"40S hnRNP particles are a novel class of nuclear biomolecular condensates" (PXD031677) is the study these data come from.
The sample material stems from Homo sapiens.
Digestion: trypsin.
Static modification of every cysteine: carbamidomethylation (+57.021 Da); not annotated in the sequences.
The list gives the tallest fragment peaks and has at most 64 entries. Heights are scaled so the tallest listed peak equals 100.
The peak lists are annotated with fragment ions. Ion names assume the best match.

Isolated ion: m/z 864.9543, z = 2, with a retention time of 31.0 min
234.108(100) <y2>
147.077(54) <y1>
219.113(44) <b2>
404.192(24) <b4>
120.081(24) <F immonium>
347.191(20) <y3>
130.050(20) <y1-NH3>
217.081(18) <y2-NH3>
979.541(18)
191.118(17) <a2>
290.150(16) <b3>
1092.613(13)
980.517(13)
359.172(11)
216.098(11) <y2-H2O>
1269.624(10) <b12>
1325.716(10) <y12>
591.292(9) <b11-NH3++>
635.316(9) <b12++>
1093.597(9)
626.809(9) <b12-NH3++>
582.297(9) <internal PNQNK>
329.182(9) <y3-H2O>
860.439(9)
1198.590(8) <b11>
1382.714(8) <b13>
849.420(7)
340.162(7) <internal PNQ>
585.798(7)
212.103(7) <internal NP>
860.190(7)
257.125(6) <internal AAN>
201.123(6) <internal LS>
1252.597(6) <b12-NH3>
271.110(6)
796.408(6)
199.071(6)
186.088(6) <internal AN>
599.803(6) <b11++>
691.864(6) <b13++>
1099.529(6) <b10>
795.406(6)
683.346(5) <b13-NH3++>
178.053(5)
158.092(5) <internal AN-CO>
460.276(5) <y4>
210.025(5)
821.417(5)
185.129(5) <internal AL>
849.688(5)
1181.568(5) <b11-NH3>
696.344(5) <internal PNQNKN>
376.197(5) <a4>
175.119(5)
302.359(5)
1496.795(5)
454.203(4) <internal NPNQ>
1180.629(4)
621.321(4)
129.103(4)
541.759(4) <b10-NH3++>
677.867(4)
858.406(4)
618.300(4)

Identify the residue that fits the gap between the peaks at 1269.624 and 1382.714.
The match is leucine or isoleucine (L/I): gap 113.090, residue mass 113.084.

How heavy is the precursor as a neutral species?
(m/z − 1.00728) × 2 = 1727.894 Da.

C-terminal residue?
Glutamine (Q).

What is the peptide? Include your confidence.
FAANPNQNKNVALLSQ (0.99)

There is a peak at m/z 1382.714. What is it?
Assignment for m/z 1382.714: b13, i.e. the first 13 residues (FAANPNQNKNVAL), charge 1+.